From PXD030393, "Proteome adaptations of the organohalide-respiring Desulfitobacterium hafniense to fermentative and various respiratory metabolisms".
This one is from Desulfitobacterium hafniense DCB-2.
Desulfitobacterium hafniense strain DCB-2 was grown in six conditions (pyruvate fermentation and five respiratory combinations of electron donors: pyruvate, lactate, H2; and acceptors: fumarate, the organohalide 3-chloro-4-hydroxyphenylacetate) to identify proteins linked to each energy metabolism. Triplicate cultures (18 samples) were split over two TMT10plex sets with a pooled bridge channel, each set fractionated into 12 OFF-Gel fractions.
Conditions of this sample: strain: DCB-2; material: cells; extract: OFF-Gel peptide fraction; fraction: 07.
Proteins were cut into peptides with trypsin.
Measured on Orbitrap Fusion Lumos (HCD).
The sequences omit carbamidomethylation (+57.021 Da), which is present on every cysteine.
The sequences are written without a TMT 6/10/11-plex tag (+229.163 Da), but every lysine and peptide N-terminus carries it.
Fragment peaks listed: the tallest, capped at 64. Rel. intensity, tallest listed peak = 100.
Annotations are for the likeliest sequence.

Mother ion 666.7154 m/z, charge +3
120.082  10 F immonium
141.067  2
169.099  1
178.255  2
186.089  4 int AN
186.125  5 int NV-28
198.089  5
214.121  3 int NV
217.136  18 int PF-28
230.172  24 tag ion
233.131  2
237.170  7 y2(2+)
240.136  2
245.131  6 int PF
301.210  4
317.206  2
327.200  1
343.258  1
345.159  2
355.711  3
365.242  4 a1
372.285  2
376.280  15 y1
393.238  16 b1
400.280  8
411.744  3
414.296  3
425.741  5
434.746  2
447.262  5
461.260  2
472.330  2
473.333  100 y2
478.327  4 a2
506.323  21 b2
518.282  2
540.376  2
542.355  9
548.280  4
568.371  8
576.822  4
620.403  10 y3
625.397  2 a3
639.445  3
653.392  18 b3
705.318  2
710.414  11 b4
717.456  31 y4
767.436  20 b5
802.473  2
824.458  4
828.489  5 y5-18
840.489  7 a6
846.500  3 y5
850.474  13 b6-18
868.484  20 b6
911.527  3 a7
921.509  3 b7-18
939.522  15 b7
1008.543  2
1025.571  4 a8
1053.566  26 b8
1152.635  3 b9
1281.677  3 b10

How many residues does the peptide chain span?
It has 14 residues.

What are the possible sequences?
{"YIFGGTANVEPFPK": "99%"}